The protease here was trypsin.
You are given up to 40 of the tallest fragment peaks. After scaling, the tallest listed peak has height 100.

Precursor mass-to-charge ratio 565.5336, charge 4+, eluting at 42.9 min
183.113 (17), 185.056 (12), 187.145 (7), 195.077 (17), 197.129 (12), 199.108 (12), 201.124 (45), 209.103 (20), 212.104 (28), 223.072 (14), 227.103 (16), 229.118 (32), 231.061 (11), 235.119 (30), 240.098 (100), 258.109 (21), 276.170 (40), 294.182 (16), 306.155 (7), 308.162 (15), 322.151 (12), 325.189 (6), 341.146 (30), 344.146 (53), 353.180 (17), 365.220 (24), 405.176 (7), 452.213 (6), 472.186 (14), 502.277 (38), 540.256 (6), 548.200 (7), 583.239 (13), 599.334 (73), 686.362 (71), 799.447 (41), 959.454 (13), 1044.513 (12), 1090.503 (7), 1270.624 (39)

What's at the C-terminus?
Residue: lysine (K).

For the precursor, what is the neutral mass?
2258.105 Da, found by subtracting 1.00728 from the m/z and multiplying the difference by 4.

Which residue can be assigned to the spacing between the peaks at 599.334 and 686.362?
The gap is 87.028, which matches serine (S), residue mass 87.032.

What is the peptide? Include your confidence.
EQLDDIFKPENMLSPHAFK (prob. 99%)

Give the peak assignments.
183.113	y3²⁺
199.108	PE-CO internal
201.124	LS internal
209.103	HA internal
227.103	PE internal
229.118	LD internal
231.061	DD internal
235.119	PH internal
240.098	b2-H2O
258.109	b2
276.170	y2-H2O
294.182	y2
306.155	PHA internal
322.151	SPH internal
341.146	PEN internal
344.146	LDD internal
353.180	b3-H2O
365.220	y3
472.186	PENM internal
502.277	y4
583.239	b5-H2O
599.334	y5
686.362	y6
799.447	y7
1270.624	y11

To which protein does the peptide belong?
Aspartate ammonia-lyase (aspA, P56149, Helicobacter pylori), residues 446 to 464.